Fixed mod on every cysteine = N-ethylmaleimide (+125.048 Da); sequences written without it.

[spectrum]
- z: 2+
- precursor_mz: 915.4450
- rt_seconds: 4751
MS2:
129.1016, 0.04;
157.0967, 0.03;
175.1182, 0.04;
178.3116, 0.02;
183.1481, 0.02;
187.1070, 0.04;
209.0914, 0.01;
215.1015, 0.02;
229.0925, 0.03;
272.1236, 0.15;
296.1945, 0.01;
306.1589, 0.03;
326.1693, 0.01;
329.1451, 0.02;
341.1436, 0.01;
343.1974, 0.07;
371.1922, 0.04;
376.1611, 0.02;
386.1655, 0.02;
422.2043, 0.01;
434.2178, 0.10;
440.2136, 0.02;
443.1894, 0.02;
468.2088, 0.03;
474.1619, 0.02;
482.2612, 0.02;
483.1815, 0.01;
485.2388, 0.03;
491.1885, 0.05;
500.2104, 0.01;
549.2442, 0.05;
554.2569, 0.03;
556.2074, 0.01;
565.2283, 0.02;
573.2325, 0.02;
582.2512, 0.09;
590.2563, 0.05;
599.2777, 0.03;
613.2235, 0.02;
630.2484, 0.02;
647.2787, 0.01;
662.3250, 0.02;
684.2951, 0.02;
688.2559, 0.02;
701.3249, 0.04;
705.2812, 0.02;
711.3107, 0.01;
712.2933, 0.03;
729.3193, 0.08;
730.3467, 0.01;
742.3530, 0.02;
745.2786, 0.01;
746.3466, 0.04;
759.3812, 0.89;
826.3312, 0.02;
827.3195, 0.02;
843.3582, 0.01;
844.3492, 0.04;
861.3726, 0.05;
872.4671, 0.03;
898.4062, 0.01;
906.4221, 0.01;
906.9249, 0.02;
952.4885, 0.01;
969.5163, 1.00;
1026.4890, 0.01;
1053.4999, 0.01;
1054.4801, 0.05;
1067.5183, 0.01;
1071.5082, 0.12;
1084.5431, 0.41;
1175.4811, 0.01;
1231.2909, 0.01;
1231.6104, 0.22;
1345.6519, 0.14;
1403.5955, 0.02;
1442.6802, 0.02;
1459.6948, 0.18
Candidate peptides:
* GVDVNNFDPIPLDQMR (99%)
Modifications: none | Calculated mass: 1828.8778 Da | Precursor mass error: -1.3 ppm | Share of listed intensity explained: 87% | Precursor neutral mass: 1828.875 Da | Residues whose order the peaks leave open: G1-V2
Peak annotations:
969.52	y8
759.38	y6
1084.54	y9
1231.61	y10
1459.69	y12
272.12	b3
1345.65	y11
1071.51	b10
434.22	y3
582.25	b6-NH3
729.32	b7-NH3
343.20	a4
549.24	y4
861.37	b8
1054.48	b10-NH3
491.19	int NNFD
371.19	b4
187.11	int VD-CO
746.35	b7
844.35	b8-NH3
129.10	a2
175.12	y1
229.09	int NN
872.47	y7
485.24	b5
157.10	b2
468.21	b5-NH3
599.28	b6
306.16	y2
1442.68	y12-NH3
329.15	int DVN
742.35	y6-NH3
215.10	int VD
376.16	int NNF
662.33	y5
906.92	precursor-NH3++
443.19	int DVNN
730.35	y12++
1067.52	y9-NH3
326.17	int DPI
1053.50	b10-H2O
843.36	b8-H2O
952.49	y8-NH3

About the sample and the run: Species listed for the study: Yarrowia lipolytica and Rhodotorula toruloides. Conditions of this sample: strain: IFO0880; material: cells; method: label-free data-dependent acquisition, Orbitrap Fusion Lumos. Protease for the digest: trypsin. The experiment used HCD for fragmentation.